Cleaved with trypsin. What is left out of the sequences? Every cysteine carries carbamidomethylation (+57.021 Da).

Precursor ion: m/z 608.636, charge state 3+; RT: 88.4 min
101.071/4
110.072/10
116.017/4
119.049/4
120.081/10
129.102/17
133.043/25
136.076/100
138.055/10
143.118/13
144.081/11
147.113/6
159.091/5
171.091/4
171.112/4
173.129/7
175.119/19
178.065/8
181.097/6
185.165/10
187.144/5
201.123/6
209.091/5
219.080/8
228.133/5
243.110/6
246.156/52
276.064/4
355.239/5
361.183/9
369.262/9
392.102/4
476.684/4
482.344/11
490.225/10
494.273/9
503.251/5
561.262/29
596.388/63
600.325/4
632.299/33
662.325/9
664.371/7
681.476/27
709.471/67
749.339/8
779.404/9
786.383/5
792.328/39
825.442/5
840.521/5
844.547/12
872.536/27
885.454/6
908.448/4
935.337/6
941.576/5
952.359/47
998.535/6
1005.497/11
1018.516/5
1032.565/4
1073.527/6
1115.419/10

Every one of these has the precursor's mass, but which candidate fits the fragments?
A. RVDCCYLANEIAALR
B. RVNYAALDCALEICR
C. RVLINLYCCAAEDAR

Answer: C

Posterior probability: 99%
Identified fragments: 120.08 (b2-NH3++); 133.04 (immonium C(cam)); 136.08 (immonium Y); 175.12 (y1+); 181.10 (y3++); 228.13 (internal IN); 246.16 (y2+); 355.24 (b6++); 361.18 (y3+); 369.26 (b3+); 392.10 (internal CCA); 476.68 (y8++); 482.34 (b4+); 490.23 (y4+); 561.26 (y5+); 596.39 (b5+); 632.30 (y6+); 681.48 (a6+); 709.47 (b6+); 792.33 (y7+); 872.54 (b7+); 935.34 (y8-NH3+); 952.36 (y8+); 1032.57 (b8+); 1115.42 (y9+)